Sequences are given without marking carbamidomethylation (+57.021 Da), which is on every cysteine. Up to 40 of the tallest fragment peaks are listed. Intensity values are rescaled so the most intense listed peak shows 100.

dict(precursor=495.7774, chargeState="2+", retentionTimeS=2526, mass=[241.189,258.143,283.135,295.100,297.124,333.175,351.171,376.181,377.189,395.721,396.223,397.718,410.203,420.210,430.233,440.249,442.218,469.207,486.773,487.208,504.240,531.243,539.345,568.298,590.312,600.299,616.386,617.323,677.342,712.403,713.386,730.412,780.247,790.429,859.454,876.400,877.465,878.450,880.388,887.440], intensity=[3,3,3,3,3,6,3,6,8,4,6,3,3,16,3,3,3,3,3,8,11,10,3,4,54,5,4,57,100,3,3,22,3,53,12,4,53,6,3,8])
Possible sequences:
1) LSLSGISGEK [0.99]
Modifications: none | Monoisotopic mass: 989.5393 Da | Matched intensity: 61% | Cleavages seen: 6 of 9 | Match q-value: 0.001 | Source protein: Polyphosphate kinase (ppk, A0A1M5IBI1) | Location: 59-68 | Species: Flavobacterium johnsoniae | Residues whose order the peaks leave open: G5-I6, G8-K10
Peak labels: y2-H2O (258.143), y3 (333.175), y8++ (395.721), y4 (420.210), y9-H2O++ (430.233), b5-H2O (440.249), precursor-H2O++ (486.773), y6 (590.312), y7 (677.342), y8 (790.429), y9-H2O (859.454), y9 (877.465)
Probably co-isolated: DFILQNDK [z=2] - y3 (376.181), y4 (504.240), y5 (617.323), y6 (730.412)

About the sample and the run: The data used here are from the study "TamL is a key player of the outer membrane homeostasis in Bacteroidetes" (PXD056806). The sample comes from Flavobacterium johnsoniae. Experimental condition: medium: CYE medium. Proteins were digested with trypsin. The measurements were made on timsTOF Pro.